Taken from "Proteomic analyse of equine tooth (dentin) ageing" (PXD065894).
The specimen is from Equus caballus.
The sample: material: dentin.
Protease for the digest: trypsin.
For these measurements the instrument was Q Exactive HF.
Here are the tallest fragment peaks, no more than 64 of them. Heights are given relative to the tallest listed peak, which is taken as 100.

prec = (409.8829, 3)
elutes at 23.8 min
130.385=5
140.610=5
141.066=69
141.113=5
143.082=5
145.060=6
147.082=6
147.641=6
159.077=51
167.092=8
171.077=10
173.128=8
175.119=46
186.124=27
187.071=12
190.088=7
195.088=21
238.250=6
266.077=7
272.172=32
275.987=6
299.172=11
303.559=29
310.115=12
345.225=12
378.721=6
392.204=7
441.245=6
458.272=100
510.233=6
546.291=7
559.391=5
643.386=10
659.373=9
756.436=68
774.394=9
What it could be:
#1 GEDGLP[Oxidation]GKP[Oxidation]GLR - 0.75
#2 anything else - 0.25
Observed mass: 1226.627 Da
Identified fragments:
int(P[Oxidation]G-28) 143.082
a2 159.077
int(P[Oxidation]G) 171.077
y1 175.119
int(GK) 186.124
b2 187.071
int(P[Oxidation]GK) 299.172
y3 345.225
y7(2+) 378.721
y4-17 441.245
y4 458.272
y6 643.386
y7 756.436